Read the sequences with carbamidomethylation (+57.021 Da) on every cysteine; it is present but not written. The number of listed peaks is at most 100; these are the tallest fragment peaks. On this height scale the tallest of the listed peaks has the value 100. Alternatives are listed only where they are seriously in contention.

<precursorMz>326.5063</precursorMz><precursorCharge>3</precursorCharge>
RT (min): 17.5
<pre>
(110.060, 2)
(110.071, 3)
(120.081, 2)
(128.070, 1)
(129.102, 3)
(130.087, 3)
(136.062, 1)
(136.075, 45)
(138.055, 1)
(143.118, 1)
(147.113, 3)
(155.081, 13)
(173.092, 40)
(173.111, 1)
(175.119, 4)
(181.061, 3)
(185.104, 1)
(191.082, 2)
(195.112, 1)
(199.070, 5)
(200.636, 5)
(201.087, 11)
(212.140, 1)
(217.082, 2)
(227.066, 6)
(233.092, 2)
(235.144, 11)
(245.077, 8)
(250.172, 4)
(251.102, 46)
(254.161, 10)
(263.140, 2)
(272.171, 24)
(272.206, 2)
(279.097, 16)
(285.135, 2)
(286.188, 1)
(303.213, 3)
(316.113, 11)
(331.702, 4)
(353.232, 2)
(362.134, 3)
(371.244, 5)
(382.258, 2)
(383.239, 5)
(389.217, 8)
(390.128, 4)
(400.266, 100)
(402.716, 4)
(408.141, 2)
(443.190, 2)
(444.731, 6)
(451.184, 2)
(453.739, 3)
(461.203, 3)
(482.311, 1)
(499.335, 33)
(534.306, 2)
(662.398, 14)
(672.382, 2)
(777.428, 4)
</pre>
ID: AEDYVPRK
Certainty: 99%
Theoretical neutral mass: 976.4978 Da | Precursor error: -0.7 ppm | Matched intensity: 82% | Bond coverage: 7 of 7 | Residues the ladder does not order: none
Labelled peaks: y1-H2O 129.102; y1-NH3 130.087; Imm-Y 136.075; y1 147.113; a2 173.092; y3^2+ 200.636; b2 201.087; int ED-CO 217.082; int ED-H2O 227.066; int YV-CO 235.144; int ED 245.077; y4^2+ 250.172; int DY-CO 251.102; int PR 254.161; int YV 263.140; int DY 279.097; y2-NH3 286.188; y2 303.213; b3 316.113; y5^2+ 331.702; int VPR 353.232; y3-H2O 382.258; y3-NH3 383.239; y6^2+ 389.217; int EDY-H2O 390.128; y3 400.266; int EDY 408.141; y7-H2O^2+ 444.731; y7^2+ 453.739; y4-NH3 482.311; y4 499.335; y5 662.398; y6 777.428

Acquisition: The study covers Homo sapiens and Mus musculus. Recorded for this sample: strain: C57BL/6; material: cerebellum; genotype: wild type; extract: whole tissue lysate (8 M urea); method: Orbitrap Exploris 480. Proteolytic enzyme: trypsin. The fragmentation method was HCD.